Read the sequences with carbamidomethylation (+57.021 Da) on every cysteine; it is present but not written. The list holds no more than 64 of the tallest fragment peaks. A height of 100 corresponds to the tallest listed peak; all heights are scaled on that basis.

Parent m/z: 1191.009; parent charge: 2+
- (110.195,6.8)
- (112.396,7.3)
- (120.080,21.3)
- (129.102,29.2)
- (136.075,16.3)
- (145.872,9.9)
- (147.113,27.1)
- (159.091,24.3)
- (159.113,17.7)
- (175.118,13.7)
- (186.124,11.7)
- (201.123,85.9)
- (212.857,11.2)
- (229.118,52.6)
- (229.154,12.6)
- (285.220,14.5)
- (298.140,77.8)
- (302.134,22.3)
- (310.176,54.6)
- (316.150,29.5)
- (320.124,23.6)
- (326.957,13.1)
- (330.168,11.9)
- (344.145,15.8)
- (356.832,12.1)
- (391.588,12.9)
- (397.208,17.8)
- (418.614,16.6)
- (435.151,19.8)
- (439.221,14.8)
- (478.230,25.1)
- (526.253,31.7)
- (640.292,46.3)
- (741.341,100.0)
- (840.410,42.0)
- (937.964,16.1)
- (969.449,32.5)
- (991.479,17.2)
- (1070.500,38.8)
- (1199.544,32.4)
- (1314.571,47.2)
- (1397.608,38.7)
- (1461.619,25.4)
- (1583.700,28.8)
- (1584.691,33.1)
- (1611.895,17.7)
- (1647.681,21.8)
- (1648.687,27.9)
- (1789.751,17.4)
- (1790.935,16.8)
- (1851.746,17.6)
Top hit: DISVDGFWM(+15.99)DETEVTNSEYK
Confidence in the match: almost certain
Modified residues: oxidation on M9 | Intensity explained: 70% | Bond coverage: 14 of 19 | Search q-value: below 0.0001 | Neutral mass: 2380.003 Da | Stretches of unproven order: D1-I2, V4-F7, W8-M9
Assigned peaks:
y6: 741.341
a2: 201.123
b3-H2O: 298.140
y2: 310.176
b2: 229.118
y11: 1314.571
y5: 640.292
y7: 840.410
y9: 1070.500
y12-CH4SO: 1397.608
y8: 969.449
y10: 1199.544
y4: 526.253
b3: 316.150
y1-H2O: 129.102
y13 13C: 1648.687
y1: 147.113
immonium W: 159.091
internal DGF: 320.124
internal SVD: 302.134
y13: 1647.681
immonium F: 120.080
b4-H2O: 397.208
immonium Y: 136.075
y3: 439.221
internal TEV: 330.168

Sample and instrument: Sample from Prevotella intermedia ATCC 25611 = DSM 20706. Recorded for this sample: strain: ATCC 25611. The enzyme used for digestion was trypsin. The experiment used Orbitrap Fusion Lumos as its mass spectrometer.